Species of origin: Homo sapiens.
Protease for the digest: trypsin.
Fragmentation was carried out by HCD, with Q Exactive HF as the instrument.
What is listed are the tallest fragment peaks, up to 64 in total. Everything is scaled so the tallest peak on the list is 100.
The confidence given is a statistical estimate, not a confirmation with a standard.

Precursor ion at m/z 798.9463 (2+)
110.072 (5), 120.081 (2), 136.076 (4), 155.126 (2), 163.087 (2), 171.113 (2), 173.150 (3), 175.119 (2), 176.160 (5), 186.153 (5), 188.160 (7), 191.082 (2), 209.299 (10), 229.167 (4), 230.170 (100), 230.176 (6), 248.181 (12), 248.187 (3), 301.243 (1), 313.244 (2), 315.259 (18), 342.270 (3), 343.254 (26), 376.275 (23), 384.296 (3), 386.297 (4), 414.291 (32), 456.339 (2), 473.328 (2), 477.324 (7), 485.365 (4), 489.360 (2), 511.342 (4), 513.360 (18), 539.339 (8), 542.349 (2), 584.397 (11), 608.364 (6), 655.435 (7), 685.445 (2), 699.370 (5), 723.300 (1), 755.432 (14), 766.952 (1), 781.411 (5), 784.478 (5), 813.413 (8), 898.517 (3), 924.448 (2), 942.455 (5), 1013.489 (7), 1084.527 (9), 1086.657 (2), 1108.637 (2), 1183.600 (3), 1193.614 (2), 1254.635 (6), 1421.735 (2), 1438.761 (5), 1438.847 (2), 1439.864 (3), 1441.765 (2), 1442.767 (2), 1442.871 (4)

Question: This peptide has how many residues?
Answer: Its length is 10 residues.

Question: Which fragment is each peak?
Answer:
y_1 +K[+229.1629]	376.275
y_2 +Y	539.339
y_3 +C[+57.0215]	699.370
y_4 +N	813.413
y_5 +Q[+0.9840]	942.455
y_6 +A	1013.489
y_7 +A	1084.527
y_8 +V	1183.600
y_9 +A	1254.635
b_1 +[+229.1629]-I	343.254
b_2 +A	414.291
b_3 +V	513.360
b_4 +A	584.397
b_5 +A	655.435
b_6 +Q[+0.9840]	784.478
b_7 +N	898.517
a_1	315.259
a_2	386.297
a_3	485.365
int. AV	171.113
immonium Y	136.076
whole tag	230.170

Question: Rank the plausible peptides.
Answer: {"[+229.1629]-IAVAAQ[+0.9840]NC[+57.0215]YK[+229.1629]": 0.99}

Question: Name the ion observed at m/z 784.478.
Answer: mz=784.478; ion=b_6; description=the first 6 residues (IAVAAQ), charge 1+

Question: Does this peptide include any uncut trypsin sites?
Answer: No.